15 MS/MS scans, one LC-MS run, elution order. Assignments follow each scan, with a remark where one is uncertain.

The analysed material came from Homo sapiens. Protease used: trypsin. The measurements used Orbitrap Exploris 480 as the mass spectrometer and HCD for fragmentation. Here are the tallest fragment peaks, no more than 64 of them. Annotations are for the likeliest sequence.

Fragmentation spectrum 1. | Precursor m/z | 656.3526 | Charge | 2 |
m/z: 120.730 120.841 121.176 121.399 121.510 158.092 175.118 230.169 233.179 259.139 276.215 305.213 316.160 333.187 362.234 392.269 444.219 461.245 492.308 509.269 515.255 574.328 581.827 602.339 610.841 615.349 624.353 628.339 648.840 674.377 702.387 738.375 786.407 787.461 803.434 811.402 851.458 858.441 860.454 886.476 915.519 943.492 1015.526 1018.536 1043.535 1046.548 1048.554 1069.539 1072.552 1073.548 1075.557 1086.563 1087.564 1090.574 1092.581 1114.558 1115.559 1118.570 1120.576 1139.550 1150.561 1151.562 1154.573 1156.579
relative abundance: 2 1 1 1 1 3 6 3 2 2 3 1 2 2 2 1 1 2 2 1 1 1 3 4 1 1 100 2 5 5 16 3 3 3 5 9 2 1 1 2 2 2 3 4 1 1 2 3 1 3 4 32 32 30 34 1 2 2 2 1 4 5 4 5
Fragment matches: y1+ = 175.118; y3+ = 333.187; y4+ = 461.245; y5+ = 574.328; y6+ = 702.387; y7+ = 803.434; b1+ = 362.234; b2+ = 509.269; b4+ = 738.375; b5+ = 851.458; y1-NH3+ = 158.092; y2-NH3+ = 259.139; y3-NH3+ = 316.160; y4-NH3+ = 444.219; y7-NH3+ = 786.407; y8-CH4SO+ = 886.476; b4-CH4SO+ = 674.377; b5-CH4SO+ = 787.461; b6-CH4SO+ = 915.519; b7-H2O+ = 1018.536; prec-CH4SO++ = 624.353; tag ion = 305.213
Proposed sequence: [TMTpro]-GM[Oxidation]TQLQGTR [0.90]
Backbone bonds with an ion: 7 of 8; Species: Homo sapiens; Stretches of unproven order: G7-T8

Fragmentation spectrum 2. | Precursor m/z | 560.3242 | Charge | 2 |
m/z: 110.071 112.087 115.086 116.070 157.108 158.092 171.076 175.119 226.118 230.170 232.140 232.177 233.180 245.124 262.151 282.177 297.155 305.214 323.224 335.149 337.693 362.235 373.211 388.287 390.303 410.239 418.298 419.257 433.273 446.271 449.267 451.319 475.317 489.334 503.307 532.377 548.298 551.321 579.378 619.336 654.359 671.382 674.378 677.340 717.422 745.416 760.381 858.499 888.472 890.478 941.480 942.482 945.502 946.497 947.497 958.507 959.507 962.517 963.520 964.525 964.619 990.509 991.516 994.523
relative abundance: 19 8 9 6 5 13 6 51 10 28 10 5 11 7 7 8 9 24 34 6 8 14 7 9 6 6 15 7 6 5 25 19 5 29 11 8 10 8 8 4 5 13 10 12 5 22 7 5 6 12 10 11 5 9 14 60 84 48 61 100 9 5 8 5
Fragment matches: y1+ = 175.119; y2+ = 262.151; y4+ = 446.271; y6+ = 671.382; b1+ = 362.235; b2+ = 449.267; b4+ = 674.378; b5+ = 745.416; b6+ = 858.499; y1-H2O+ = 157.108; y1-NH3+ = 158.092; y2-NH3+ = 245.124; y6-NH3+ = 654.359; a5+ = 717.422; prec-H2O++ = 551.321; immonium R-NH3 = 112.087; tag ion = 305.214
Proposed sequence: [TMTpro]-GSPQAISR [0.98]
Backbone bonds with an ion: 6 of 7; Species: Homo sapiens; Stretches of unproven order: P3-Q4

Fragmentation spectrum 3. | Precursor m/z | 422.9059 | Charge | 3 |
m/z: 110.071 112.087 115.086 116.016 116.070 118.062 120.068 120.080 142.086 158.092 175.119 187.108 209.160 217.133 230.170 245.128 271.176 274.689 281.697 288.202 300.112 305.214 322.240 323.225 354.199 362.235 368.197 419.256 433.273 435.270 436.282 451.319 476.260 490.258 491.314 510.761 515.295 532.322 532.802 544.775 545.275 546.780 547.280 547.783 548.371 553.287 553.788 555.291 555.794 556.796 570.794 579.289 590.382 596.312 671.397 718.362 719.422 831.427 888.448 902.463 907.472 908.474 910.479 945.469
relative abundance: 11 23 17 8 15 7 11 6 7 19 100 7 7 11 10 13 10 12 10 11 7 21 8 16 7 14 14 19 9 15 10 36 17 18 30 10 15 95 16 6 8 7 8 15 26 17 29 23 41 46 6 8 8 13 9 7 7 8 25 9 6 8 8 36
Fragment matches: y1+ = 175.119; y2+ = 288.202; y3+ = 435.270; y4+ = 532.322; b1+ = 362.235; b2+ = 419.256; b3+ = 579.289; b4++ = 368.197; b6++ = 490.258; y1-NH3+ = 158.092; y2-NH3+ = 271.176; y4-NH3+ = 515.295; y5-NH3+ = 671.397; y6-NH3+ = 831.427; y7-NH3+ = 888.448; b4-NH3+ = 718.362; immonium R-NH3 = 112.087; immonium F = 120.080; tag ion = 305.214
Proposed sequence: [TMTpro]-GGC[Carbamidomethyl]RPFLR [0.99]
Backbone bonds with an ion: 7 of 7; Species: Homo sapiens; Stretches of unproven order: none

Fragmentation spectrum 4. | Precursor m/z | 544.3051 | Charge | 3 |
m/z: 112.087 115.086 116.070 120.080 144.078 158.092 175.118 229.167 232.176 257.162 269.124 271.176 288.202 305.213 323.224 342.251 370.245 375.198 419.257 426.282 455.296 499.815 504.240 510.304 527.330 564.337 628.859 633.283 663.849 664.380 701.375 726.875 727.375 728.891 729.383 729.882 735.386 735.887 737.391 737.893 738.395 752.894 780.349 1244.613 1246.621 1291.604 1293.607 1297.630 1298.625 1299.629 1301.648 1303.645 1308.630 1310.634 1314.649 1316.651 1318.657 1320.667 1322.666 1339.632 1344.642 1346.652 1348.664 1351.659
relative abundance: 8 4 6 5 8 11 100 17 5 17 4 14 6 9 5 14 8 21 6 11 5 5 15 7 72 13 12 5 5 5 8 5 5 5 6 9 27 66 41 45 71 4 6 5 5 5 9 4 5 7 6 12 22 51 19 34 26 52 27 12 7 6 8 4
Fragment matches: y1+ = 175.118; y3+ = 375.198; y4+ = 504.240; y5+ = 633.283; y6+ = 780.349; b1+ = 419.257; b2++ = 426.282; b3++ = 499.815; b4++ = 564.337; b5++ = 628.859; b6++ = 664.380; y1-NH3+ = 158.092; immonium R-NH3 = 112.087; immonium F = 120.080; tag ion = 305.213
Proposed sequence: [TMTpro]-NK[TMTpro]FEEAER [0.99]
Backbone bonds with an ion: 7 of 7; Species: Homo sapiens; Stretches of unproven order: none

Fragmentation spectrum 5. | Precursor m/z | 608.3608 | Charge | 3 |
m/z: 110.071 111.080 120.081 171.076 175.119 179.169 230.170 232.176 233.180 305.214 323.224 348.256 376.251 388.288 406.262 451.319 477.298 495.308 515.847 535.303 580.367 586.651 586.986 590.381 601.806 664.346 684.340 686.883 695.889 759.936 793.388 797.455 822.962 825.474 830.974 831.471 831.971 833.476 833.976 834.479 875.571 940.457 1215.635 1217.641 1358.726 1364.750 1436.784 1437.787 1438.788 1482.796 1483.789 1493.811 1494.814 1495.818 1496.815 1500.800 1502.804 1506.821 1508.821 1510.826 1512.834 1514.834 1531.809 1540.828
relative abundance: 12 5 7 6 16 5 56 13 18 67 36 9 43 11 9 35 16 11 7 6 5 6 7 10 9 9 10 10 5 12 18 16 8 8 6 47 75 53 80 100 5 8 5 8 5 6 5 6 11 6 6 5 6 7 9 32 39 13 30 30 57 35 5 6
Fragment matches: y1+ = 451.319; y3++ = 515.847; y4++ = 580.367; b1+ = 406.262; b2+ = 535.303; b3+ = 664.346; b4+ = 793.388; b5+ = 940.457; b6++ = 686.883; immonium F = 120.081; tag ion = 305.214
Proposed sequence: [TMTpro]-TEEEFK[TMTpro]K[TMTpro] [0.90]
Backbone bonds with an ion: 6 of 6; Stretches of unproven order: none

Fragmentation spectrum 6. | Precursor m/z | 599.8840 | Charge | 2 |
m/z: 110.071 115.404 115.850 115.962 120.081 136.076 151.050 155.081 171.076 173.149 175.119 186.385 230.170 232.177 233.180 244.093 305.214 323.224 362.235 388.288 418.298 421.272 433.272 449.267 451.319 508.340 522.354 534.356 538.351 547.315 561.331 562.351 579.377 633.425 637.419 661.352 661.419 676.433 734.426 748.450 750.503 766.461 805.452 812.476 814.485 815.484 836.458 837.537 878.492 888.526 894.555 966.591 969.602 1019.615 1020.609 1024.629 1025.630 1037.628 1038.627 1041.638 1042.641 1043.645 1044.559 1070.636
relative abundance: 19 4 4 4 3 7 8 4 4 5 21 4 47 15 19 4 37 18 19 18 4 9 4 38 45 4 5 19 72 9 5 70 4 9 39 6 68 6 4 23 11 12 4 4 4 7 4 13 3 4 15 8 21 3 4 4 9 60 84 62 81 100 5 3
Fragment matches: y1+ = 175.119; y4+ = 538.351; y5+ = 637.419; y6+ = 750.503; y7+ = 837.537; b1+ = 362.235; b2+ = 449.267; b3+ = 562.351; b4+ = 661.419; b7+ = 1024.629; a2+ = 421.272; a3+ = 534.356; a4+ = 633.425; immonium H = 110.071; tag ion = 305.214
Proposed sequence: [TMTpro]-GSLVIHIR [0.45] / [TMTpro]-GSLIVHIR [0.30]
These differ by one swap of neighbours.

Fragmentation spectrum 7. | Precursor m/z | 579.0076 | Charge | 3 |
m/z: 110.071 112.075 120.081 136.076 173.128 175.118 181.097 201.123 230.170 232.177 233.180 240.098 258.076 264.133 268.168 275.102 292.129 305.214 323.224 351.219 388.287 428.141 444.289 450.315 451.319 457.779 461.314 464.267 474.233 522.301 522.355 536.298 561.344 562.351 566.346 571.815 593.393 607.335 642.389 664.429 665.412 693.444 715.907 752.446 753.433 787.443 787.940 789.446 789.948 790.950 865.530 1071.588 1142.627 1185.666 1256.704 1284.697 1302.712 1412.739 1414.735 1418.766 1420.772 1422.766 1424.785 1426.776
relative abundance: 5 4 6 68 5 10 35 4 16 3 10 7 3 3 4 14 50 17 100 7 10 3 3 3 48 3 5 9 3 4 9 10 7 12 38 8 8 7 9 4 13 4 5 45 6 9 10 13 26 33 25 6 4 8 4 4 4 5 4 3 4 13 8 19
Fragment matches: y1+ = 451.319; y2+ = 522.355; y3+ = 593.393; y4+ = 664.429; b1+ = 461.314; b6+ = 1071.588; b6++ = 536.298; b7+ = 1142.627; b7++ = 571.815; b8++ = 607.335; b9+ = 1284.697; y9-H2O+ = 1256.704; b3-NH3+ = 642.389; tag ion = 305.214
Proposed sequence: [TMTpro]-RPTPWEAAAK[TMTpro] [0.90]
Backbone bonds with an ion: 5 of 9; Species: Homo sapiens; Stretches of unproven order: P2-E6

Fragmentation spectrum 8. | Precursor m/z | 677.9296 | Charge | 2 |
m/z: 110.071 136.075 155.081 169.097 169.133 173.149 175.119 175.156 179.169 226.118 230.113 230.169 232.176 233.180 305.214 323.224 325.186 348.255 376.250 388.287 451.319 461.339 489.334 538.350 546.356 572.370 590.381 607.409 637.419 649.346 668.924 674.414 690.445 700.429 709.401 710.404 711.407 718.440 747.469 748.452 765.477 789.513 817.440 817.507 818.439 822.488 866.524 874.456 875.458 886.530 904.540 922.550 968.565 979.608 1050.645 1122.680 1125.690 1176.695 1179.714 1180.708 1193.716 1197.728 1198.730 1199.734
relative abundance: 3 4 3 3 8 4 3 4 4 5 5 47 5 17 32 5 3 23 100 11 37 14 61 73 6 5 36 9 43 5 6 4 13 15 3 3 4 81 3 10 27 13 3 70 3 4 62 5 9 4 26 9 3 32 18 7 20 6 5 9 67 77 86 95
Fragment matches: y1+ = 451.319; y2+ = 538.350; y3+ = 637.419; y4+ = 765.477; y5+ = 866.524; y6+ = 979.608; b1+ = 376.250; b2+ = 489.334; b3+ = 590.381; b4+ = 718.440; b5+ = 817.507; b6+ = 904.540; y4-H2O+ = 747.469; y4-NH3+ = 748.452; b3-H2O+ = 572.370; b4-H2O+ = 700.429; b6-H2O+ = 886.530; a1+ = 348.255; a2+ = 461.339; a4+ = 690.445; a5+ = 789.513; prec-H2O++ = 668.924; int TQ = 230.113; tag ion = 305.214
Proposed sequence: [TMTpro]-AITQVSK[TMTpro] [0.50] / [TMTpro]-ALTQVSK[TMTpro] [0.50]
The sequence fits with Ile and with Leu.

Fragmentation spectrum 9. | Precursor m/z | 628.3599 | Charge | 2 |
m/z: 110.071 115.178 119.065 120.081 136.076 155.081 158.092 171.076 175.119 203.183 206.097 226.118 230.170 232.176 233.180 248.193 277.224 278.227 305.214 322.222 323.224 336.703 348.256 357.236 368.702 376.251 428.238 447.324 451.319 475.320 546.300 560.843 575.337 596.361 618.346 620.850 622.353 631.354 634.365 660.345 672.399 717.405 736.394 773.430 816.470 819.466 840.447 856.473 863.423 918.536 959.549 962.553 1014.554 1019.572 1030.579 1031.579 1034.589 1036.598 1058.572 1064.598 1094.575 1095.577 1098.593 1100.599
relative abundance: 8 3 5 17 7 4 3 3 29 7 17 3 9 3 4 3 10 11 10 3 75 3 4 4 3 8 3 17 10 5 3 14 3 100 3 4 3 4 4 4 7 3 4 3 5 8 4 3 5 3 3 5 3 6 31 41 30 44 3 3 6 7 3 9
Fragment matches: y1+ = 175.119; y5+ = 634.365; b1+ = 376.251; b2+ = 475.320; b3+ = 622.353; b4+ = 736.394; y1-NH3+ = 158.092; y6-CH4SO+ = 717.405; y7-CH4SO+ = 816.470; b4-CH4SO+ = 672.399; b5-CH4SO+ = 819.466; b6-CH4SO+ = 918.536; a1+ = 348.256; a2+ = 447.324; prec-CH4SO++ = 596.361; immonium F = 120.081; tag ion = 305.214
Proposed sequence: [TMTpro]-AVM[Oxidation]NFVVR [0.90]
Backbone bonds with an ion: 5 of 7; Species: Homo sapiens; Stretches of unproven order: F5-V7

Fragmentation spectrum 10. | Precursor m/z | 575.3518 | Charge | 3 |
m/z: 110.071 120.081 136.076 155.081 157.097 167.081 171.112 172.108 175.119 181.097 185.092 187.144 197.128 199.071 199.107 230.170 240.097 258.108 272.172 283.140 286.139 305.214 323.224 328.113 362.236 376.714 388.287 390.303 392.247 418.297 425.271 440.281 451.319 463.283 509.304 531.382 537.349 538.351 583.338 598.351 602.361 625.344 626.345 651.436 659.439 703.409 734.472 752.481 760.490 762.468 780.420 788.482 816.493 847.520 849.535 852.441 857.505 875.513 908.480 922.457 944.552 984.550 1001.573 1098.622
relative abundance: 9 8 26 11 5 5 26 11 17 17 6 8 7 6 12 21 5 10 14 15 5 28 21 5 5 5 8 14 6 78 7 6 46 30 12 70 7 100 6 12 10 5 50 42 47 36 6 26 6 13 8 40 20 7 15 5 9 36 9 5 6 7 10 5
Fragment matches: y1+ = 451.319; y2+ = 538.351; y3+ = 651.436; y4+ = 752.481; y5+ = 849.535; y5++ = 425.271; b1+ = 418.297; b2+ = 531.382; b3+ = 659.439; b4+ = 788.482; b5+ = 875.513; y4-H2O+ = 734.472; b5-H2O+ = 857.505; a1+ = 390.303; a4+ = 760.490; a5+ = 847.520; int SP-CO = 157.097; int SP-H2O = 167.081; int PT-CO = 171.112; int PT-H2O = 181.097; int SP = 185.092; int PT = 199.107; int QE-H2O = 240.097; int QE = 258.108; int SPT = 286.139; tag ion = 305.214
Proposed sequence: [TMTpro]-LIQESPTLSK[TMTpro] [0.99]
Backbone bonds with an ion: 9 of 9; Species: Homo sapiens; Stretches of unproven order: none

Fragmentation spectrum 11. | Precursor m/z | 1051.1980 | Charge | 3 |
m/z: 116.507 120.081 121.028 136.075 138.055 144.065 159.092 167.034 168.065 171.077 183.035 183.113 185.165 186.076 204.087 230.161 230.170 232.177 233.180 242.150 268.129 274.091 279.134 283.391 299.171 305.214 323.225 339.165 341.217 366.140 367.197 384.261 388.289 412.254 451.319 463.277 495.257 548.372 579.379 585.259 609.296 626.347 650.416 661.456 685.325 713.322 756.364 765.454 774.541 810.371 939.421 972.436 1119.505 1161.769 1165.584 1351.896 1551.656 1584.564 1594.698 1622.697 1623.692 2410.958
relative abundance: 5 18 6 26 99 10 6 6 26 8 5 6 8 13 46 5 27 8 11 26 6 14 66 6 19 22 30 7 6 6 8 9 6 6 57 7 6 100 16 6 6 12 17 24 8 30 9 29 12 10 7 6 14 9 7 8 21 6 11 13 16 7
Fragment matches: y1+ = 451.319; y2+ = 548.372; y3+ = 661.456; y4+ = 774.541; y11++ = 765.454; b5+ = 585.259; b6+ = 713.322; b7+ = 810.371; b10+ = 1119.505; b14+ = 1551.656; b15+ = 1622.697; a6+ = 685.325; a15+ = 1594.698; int PPAT = 367.197; int PPATQ = 495.257; int PPATQN = 609.296; immonium F = 120.081; tag ion = 305.214; b15+ isotope = 1623.692
Proposed sequence: [Acetyl]-AEGERQPPPDSSEEAPPATQNFIIPK[TMTpro] [0.90]
Backbone bonds with an ion: 10 of 25; Species: Homo sapiens; Stretches of unproven order: A1-R5, P8-D10, S11-E14, P16-F22

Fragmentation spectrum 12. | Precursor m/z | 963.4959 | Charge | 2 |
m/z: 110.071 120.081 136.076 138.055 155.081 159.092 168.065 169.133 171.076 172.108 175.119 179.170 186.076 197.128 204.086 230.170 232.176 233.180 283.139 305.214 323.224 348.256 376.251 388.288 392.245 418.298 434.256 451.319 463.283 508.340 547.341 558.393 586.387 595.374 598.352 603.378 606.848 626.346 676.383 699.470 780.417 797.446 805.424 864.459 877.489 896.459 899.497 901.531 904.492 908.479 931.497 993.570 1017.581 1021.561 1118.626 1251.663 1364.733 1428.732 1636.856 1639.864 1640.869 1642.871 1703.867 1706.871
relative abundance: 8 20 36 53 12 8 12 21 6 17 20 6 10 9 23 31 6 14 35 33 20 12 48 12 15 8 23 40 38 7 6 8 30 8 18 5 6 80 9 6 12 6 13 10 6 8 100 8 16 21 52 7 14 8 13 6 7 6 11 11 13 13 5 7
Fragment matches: y1+ = 175.119; b1+ = 434.256; b2+ = 547.341; b3+ = 676.383; b4+ = 805.424; b5+ = 904.492; b6+ = 1017.581; b7+ = 1118.626; y12-CH4SO+ = 1428.732; prec-CH4SO++ = 931.497; tag ion = 305.214
Proposed sequence: [TMTpro]-EIEEVLTPEM[Oxidation]LM[Oxidation]R [0.90]
Backbone bonds with an ion: 8 of 12; Species: Homo sapiens; Stretches of unproven order: P8-M12

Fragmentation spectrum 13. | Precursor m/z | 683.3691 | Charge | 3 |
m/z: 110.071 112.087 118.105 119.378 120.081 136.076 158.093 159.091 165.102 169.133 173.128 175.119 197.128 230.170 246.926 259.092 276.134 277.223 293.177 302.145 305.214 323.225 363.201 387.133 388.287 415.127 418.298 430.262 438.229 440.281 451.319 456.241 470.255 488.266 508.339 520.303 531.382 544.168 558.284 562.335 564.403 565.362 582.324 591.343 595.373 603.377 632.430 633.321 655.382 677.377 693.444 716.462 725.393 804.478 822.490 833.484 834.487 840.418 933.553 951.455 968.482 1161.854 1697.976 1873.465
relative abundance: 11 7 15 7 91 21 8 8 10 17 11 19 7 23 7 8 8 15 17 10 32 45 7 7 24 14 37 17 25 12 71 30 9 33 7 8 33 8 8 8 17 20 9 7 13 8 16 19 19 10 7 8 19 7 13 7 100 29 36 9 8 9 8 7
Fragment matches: y1+ = 451.319; y2+ = 565.362; y3+ = 725.393; y3++ = 363.201; y4+ = 840.418; y5+ = 968.482; b1+ = 418.298; b2+ = 531.382; b3+ = 632.430; b5+ = 834.487; b6+ = 933.553; y5-NH3+ = 951.455; int FQ = 276.134; immonium F = 120.081; tag ion = 305.214
Proposed sequence: [TMTpro]-ILTSDVFQDC[Carbamidomethyl]NK[TMTpro] [0.99]
Backbone bonds with an ion: 10 of 11; Species: Homo sapiens; Stretches of unproven order: S4-D5

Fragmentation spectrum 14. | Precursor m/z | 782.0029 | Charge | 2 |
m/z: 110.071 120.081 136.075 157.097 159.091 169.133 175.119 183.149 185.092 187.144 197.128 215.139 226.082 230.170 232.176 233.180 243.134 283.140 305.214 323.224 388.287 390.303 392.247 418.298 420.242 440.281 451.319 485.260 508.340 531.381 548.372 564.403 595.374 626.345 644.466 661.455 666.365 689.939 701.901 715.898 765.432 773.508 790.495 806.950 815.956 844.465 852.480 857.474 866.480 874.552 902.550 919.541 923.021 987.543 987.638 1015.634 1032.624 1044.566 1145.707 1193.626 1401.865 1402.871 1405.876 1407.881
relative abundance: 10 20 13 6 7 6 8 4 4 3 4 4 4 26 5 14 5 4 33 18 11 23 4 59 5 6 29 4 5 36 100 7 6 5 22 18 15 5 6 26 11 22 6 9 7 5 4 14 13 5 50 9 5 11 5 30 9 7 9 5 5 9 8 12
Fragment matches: y1+ = 451.319; y2+ = 548.372; y3+ = 661.455; y4+ = 790.495; y5+ = 919.541; y6+ = 1032.624; y7+ = 1145.707; b1+ = 418.298; b2+ = 531.381; b3+ = 644.466; b4+ = 773.508; b5+ = 902.550; b6+ = 1015.634; a1+ = 390.303; a5+ = 874.552; a6+ = 987.638; int IE-CO = 215.139; int IE = 243.134; int IIEE = 485.260; tag ion = 305.214
Proposed sequence: [TMTpro]-IIIEELPK[TMTpro] [0.99]
Backbone bonds with an ion: 7 of 7; Species: Homo sapiens; Stretches of unproven order: none

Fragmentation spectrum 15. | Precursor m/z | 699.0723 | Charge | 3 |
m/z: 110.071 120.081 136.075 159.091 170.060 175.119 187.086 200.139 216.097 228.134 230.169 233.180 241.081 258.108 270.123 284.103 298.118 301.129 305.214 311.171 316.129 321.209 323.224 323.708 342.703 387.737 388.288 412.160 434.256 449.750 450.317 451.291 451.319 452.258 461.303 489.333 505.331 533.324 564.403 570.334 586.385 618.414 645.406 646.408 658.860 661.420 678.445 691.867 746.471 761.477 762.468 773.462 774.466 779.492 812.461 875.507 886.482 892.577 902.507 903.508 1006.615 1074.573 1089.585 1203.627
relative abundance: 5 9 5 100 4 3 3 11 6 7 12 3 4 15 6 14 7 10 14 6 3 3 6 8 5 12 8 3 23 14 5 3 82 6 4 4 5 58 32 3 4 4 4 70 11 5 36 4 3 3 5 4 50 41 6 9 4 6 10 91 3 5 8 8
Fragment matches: y1+ = 451.319; y2+ = 564.403; y3+ = 678.445; y4+ = 779.492; y5+ = 892.577; y6+ = 1006.615; b1+ = 434.256; b2+ = 533.324; b3+ = 646.408; b4+ = 774.466; b5+ = 903.508; b6+ = 1089.585; b7+ = 1203.627; y3-NH3+ = 661.420; y4-H2O+ = 761.477; y4-NH3+ = 762.468; b5-NH3+ = 886.482; a2+ = 505.331; a3+ = 618.414; a4+ = 746.471; a5+ = 875.507; int NL-CO = 200.139; int TN = 216.097; int NL = 228.134; int QE = 258.108; int EW-H2O = 298.118; int WN = 301.129; int EW = 316.129; immonium W = 159.091; tag ion = 305.214
Proposed sequence: [TMTpro]-EVIQEWNLTNIK[TMTpro] [0.99]
Backbone bonds with an ion: 11 of 11; Species: Homo sapiens; Stretches of unproven order: none